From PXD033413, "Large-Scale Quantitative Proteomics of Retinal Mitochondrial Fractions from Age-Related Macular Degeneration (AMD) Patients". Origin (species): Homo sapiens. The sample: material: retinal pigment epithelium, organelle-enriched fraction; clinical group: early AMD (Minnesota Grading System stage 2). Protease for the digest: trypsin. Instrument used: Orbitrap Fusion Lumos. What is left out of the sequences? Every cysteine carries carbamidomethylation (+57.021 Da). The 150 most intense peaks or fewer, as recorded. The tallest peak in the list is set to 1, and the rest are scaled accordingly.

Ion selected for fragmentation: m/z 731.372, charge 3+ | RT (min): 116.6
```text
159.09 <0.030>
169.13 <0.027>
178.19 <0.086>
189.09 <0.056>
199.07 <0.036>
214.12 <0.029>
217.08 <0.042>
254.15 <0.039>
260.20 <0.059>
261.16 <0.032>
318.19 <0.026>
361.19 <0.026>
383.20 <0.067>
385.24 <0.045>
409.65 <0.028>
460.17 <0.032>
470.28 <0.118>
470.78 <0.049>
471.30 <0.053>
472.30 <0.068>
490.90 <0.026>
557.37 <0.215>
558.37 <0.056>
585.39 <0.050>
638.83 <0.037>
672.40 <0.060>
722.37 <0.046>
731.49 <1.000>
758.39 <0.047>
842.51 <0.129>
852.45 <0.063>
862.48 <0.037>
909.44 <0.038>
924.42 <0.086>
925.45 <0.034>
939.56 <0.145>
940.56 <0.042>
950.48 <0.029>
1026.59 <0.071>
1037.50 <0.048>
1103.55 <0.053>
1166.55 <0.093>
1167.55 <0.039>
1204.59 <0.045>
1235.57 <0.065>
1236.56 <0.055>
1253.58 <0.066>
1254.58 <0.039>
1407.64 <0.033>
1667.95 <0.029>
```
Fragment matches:
260.20,y2 +IK
557.37,y5 +PSI
672.40,y6 +D
842.51,y8 +GI
939.56,y9 +P
470.28,y9++
1026.59,y10 +S
217.08,b2 +DT
460.17,b4 +QD
924.42,b8
1037.50,b9 +L
1166.55,b10 +E
1253.58,b11 +S
1407.64,b13 +PG
199.07,b2-H2O
1235.57,b11-H2O
189.09,a2
383.20,internal PGID
470.78,y9++ isotope
558.37,y5 isotope
940.56,y9 isotope
1167.55,b10 isotope
1236.56,b11-H2O isotope
1254.58,b11 isotope
Sequences that fit:
1. DTQDIVHDLESPGIDPSIIK (confidence 0.99)
Calculated mass: 2191.1008 Da | Source protein: Microtubule-actin cross-linking factor 1, isoforms 6/7 (MACF1, O94854) | Position in protein: 2149-2168 | Species: Homo sapiens | Neutral mass: 2191.094 Da | Order not fixed by the main ion series: D1-T2, Q3-D4, I5-D8, P16-I18, I19-K20